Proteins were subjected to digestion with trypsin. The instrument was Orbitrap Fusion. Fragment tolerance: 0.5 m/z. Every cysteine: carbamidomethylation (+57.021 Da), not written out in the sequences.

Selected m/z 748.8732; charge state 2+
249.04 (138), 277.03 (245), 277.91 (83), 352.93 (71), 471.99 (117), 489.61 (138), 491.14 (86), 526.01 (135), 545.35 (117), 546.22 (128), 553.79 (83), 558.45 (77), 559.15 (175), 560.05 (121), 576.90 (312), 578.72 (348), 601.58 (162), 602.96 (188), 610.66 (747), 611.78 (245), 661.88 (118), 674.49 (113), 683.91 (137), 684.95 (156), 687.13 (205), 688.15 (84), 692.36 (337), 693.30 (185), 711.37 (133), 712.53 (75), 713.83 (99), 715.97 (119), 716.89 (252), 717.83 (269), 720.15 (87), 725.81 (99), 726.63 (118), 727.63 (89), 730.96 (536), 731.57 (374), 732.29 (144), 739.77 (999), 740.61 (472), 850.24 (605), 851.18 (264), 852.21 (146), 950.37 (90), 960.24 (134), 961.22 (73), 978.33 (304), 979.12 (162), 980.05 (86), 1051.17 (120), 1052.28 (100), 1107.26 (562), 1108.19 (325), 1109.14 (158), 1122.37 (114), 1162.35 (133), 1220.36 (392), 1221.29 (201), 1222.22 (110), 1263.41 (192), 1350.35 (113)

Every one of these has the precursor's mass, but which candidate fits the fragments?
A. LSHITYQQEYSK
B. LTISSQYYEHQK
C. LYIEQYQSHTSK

Selected: C, LYIEQYQSHTSK. Matched b and y ions per candidate: 4 for A, 4 for B and 15 for C.

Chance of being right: 99%
Peak annotations:
m/z 739.77: parent-H2O++
m/z 610.66: y(10)++
m/z 850.24: y(7)
m/z 1107.26: y(9)
m/z 1220.36: y(10)
m/z 692.36: y(11)++
m/z 1108.19: y(9) isotope
m/z 978.33: y(8)
m/z 851.18: y(7) isotope
m/z 277.03: b(2)
m/z 687.13: y(6)
m/z 1221.29: y(10) isotope
m/z 1263.41: b(10)
m/z 559.15: y(5)
m/z 249.04: a(2)
m/z 489.61: y(8)++
m/z 1162.35: b(9)
m/z 471.99: y(4)
m/z 1350.35: b(11)
m/z 491.14: a(4)
m/z 688.15: y(6) isotope